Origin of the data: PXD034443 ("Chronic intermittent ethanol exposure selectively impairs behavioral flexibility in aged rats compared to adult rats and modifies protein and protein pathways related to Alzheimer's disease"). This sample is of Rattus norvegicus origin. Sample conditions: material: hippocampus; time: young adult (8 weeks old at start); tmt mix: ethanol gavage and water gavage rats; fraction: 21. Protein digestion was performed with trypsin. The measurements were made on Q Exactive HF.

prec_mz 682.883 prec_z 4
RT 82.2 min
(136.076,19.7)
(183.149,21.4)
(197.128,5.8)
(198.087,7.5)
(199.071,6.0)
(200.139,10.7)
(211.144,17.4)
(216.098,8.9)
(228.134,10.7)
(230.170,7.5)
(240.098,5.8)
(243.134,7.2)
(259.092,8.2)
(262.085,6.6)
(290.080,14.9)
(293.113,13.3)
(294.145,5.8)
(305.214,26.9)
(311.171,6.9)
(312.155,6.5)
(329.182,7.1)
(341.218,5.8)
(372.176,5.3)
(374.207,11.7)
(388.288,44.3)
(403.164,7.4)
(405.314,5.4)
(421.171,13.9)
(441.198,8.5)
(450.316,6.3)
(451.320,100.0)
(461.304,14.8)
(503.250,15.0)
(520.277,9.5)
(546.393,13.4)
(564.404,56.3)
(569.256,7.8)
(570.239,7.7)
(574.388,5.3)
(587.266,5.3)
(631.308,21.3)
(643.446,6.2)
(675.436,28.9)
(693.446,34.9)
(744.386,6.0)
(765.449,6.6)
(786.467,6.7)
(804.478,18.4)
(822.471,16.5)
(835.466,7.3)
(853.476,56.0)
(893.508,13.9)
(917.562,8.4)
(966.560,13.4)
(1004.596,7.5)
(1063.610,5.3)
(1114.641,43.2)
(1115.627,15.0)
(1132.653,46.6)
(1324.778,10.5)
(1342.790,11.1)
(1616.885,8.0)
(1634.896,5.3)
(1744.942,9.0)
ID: QSLEELK[TMTpro]PIYEQIC[Carbamidomethyl]EIK[TMTpro] (near certain, 99%)
Elemental formula: C110[13C]14H204N24[15N]4O37S
Neutral mass: 2727.503 Da
Order not shown by the fragments: Q1-S2, L6-K7, P8-I9, Y10-E11
Marked peaks: imm. Y at 136.076 | int PI-28 at 183.149 | b2-18 at 198.087 | b2-17 at 199.071 | int PI at 211.144 | b2 at 216.098 | int LE at 243.134 | int EE at 259.092 | int C[Carbamidomethyl]E-28 at 262.085 | int C[Carbamidomethyl]E at 290.080 | int YE at 293.113 | intact tag at 305.214 | b3-18 at 311.171 | b3-17 at 312.155 | b3 at 329.182 | int LEE at 372.176 | int PIY at 374.207 | int IC[Carbamidomethyl]E at 403.164 | int YEQ at 421.171 | b4-17 at 441.198 | y1 at 451.320 | int PIYE at 503.250 | y2-18 at 546.393 | y2 at 564.404 | b5-18 at 569.256 | b5-17 at 570.239 | b5 at 587.266 | int PIYEQ at 631.308 | int LK[TMTpro]P at 643.446 | y3-18 at 675.436 | y3 at 693.446 | int EELK[TMTpro] at 804.478 | y4-18 at 835.466 | y4 at 853.476 | y5 at 966.560 | b7-18 at 1114.641 | b7-17 at 1115.627 | b7 at 1132.653 | b9-18 at 1324.778 | b9 at 1342.790 | b11-18 at 1616.885 | b11 at 1634.896 | b12-18 at 1744.942